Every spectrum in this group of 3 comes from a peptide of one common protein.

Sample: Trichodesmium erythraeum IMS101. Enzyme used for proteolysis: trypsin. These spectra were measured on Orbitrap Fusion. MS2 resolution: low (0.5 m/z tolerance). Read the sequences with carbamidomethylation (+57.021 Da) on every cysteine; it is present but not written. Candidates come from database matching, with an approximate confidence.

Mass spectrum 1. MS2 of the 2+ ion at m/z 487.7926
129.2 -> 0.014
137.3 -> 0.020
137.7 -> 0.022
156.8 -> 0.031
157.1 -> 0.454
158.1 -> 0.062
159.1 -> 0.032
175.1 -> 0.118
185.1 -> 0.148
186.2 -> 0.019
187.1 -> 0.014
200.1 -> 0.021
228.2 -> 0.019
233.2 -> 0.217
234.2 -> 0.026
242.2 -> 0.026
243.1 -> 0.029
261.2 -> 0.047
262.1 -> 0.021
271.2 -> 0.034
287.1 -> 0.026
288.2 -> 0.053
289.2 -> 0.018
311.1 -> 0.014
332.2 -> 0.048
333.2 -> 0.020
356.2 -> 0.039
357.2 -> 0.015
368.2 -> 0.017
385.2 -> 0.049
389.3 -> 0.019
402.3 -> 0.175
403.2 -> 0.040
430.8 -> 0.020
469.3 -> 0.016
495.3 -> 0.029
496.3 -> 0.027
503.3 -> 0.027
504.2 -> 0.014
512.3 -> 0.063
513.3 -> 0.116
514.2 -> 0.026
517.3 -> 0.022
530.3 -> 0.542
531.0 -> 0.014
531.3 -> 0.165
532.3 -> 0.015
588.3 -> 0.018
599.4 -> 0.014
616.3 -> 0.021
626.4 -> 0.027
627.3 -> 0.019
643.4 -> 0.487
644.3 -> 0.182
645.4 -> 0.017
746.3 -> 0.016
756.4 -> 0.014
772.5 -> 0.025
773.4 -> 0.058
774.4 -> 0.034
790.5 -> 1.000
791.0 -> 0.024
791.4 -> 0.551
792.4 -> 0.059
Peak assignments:
  175.1 y1
  288.2 y2
  402.3 y3
  530.3 y4
  643.4 y5
  790.5 y6
  185.1 b2
  332.2 b3
  271.2 y2-NH3
  385.2 y3-NH3
  512.3 y4-H2O
  513.3 y4-NH3
  626.4 y5-NH3
  773.4 y6-NH3
  157.1 a2
  403.2 y3 iso1
  514.2 y4-NH3 iso1
  644.3 y5 iso1
  774.4 y6-NH3 iso1
Candidate sequences:
#1 AIFLQNIR, secure

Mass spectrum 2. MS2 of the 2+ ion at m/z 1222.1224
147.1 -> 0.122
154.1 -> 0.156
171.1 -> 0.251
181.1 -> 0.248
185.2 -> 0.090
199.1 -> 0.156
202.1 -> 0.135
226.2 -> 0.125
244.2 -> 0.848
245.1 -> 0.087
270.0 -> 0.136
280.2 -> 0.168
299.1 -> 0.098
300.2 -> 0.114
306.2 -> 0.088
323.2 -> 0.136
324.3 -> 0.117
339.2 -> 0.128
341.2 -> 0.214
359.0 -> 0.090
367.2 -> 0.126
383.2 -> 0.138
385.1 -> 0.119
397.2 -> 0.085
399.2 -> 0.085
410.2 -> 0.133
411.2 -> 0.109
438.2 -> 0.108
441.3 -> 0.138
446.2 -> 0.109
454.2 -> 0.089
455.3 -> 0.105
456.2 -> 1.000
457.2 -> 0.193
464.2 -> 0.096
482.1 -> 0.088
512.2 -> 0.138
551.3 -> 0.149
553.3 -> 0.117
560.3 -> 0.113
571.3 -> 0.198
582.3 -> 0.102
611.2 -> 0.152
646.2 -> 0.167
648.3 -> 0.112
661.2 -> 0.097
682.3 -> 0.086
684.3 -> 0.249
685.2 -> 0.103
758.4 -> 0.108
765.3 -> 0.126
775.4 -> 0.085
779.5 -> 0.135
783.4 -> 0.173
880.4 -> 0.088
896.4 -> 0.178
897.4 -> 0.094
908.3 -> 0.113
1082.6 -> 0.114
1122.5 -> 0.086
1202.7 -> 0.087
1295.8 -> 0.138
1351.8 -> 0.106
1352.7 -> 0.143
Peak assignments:
  147.1 y1
  244.2 y2
  456.2 y4
  571.3 y5
  684.3 y6
  783.4 y7
  896.4 y8
  1082.6 y10
  1351.8 y13
  185.2 b2
  383.2 b4
  482.1 b5
  226.2 y2-H2O
  438.2 y4-H2O
  553.3 y5-H2O
  464.2 b5-H2O
  551.3 b6-H2O
  457.2 y4 iso1
  685.2 y6 iso1
  897.4 y8 iso1
Candidate sequences:
#1 IAPTVSNFFDGPDSVLVIDPDPK, secure

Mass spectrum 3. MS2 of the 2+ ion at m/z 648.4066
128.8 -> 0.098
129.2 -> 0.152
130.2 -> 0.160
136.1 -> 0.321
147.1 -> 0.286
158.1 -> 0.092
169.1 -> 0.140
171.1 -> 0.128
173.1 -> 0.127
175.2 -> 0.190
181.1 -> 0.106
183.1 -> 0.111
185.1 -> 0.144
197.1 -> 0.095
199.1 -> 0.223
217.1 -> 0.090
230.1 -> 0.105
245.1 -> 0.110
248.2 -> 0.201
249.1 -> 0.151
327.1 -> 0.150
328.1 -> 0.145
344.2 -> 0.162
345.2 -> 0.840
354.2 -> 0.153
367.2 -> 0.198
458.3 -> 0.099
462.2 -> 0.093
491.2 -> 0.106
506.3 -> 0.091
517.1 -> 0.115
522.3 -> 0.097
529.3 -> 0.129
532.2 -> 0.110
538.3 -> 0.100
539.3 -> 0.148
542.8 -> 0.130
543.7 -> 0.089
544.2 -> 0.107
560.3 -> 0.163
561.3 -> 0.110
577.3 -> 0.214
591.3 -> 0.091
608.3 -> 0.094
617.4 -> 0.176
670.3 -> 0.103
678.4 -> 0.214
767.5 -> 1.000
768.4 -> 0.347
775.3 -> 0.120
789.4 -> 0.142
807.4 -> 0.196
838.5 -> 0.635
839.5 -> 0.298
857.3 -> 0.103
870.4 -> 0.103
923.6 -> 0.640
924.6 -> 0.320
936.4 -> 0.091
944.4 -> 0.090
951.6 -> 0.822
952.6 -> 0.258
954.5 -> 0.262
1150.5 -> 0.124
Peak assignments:
  147.1 y1
  248.2 y2
  345.2 y3
  458.3 y4
  529.3 y5
  539.3 b5
  767.5 b7
  838.5 b8
  951.6 b9
  522.3 b5-NH3
  129.2 a1
  923.6 a9
  768.4 b7 iso1
  952.6 b9 iso1
Candidate sequences:
#1 RLAVVIDALPTK, secure

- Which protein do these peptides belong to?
  Glycine--tRNA ligase beta subunit (glyS, Q10WA6).

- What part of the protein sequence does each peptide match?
  RLAVVIDALPTK (52-63), AIFLQNIR (584-591), IAPTVSNFFDGPDSVLVIDPDPK (669-691).

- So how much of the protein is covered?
  Out of 719 residues, 43; that is 6%.